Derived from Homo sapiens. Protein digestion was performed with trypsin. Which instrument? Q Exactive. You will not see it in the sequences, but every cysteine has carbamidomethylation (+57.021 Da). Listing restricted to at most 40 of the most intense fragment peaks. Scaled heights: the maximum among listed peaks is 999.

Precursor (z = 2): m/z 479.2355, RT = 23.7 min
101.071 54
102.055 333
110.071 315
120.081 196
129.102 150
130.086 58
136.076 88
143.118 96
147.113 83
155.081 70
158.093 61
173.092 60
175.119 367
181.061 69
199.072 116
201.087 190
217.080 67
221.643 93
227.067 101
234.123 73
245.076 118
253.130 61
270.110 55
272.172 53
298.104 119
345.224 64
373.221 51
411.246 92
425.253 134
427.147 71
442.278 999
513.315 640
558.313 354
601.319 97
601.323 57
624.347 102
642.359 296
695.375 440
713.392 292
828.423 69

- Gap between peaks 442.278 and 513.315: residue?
  The distance between the peaks is 71.037, which fits the residue mass of alanine (A), 71.037.

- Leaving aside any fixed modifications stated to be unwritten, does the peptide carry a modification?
  The answer is no.

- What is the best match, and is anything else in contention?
  EDAEAPGIR
Probability correct: 0.99

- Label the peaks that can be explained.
  102.055: a1
155.081: int(PG)
158.093: y1-NH3
173.092: int(AE-CO)
175.119: y1
201.087: int(AE)
217.080: a2
221.643: y4(2+)
227.067: b2-H2O
245.076: b2
298.104: b3-H2O
345.224: y3
425.253: y4-NH3
427.147: b4-H2O
442.278: y4
513.315: y5
624.347: y6-H2O
642.359: y6
713.392: y7
828.423: y8

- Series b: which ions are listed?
  b2.

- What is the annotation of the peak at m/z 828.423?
  m/z 828.423 represents y8, namely the last 8 residues (DAEAPGIR), charge 1+.

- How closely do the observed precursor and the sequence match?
  m/z (calc) = 479.2354; error = +0.1 ppm.

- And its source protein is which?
  Hepatoma-derived growth factor (HDGF, P51858), residues 227 to 235.